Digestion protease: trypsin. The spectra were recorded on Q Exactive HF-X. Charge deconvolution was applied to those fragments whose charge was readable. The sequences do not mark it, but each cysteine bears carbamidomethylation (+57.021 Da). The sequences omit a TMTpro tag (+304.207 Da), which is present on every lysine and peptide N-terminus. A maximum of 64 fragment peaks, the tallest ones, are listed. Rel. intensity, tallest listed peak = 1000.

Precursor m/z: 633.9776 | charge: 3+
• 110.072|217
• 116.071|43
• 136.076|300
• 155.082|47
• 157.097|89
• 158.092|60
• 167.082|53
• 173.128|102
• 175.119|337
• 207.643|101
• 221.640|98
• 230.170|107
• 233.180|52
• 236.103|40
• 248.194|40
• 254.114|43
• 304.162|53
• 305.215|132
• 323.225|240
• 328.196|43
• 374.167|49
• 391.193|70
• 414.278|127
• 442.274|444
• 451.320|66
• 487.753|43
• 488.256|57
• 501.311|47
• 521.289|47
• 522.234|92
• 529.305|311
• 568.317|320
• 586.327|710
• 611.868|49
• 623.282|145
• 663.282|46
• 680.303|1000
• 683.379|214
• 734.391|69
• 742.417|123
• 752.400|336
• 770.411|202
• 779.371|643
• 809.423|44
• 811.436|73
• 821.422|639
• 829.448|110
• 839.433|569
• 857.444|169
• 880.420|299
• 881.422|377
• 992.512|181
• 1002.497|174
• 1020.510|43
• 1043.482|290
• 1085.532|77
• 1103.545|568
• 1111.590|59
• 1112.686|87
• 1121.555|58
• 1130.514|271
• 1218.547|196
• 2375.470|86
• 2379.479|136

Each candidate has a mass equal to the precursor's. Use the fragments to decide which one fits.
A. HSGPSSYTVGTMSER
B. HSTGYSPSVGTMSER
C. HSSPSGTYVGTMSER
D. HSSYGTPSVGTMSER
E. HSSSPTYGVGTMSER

Pick A, HSGPSSYTVGTMSER. The matched b and y ions number 19 for A, 11 for B, 13 for C, 11 for D and 11 for E.

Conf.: 0.99
Annotation:
mz,ion
175.119,y1
304.162,y2
391.193,y3
522.234,y4
623.282,y5
680.303,y6
779.371,y7
880.420,y8
1043.482,y9
1130.514,y10
442.274,b1
221.640,b1^2
529.305,b2
586.327,b3
683.379,b4
770.411,b5
857.444,b6
1020.510,b7
1121.555,b8
158.092,y1-NH3
374.167,y3-NH3
663.282,y6-NH3
568.317,b3-H2O
752.400,b5-H2O
839.433,b6-H2O
1002.497,b7-H2O
1103.545,b8-H2O
414.278,a1
501.311,a2
742.417,a5
829.448,a6
992.512,a7
155.082,int GP
157.097,int VG
110.072,H immonium
136.076,Y immonium
305.215,intact tag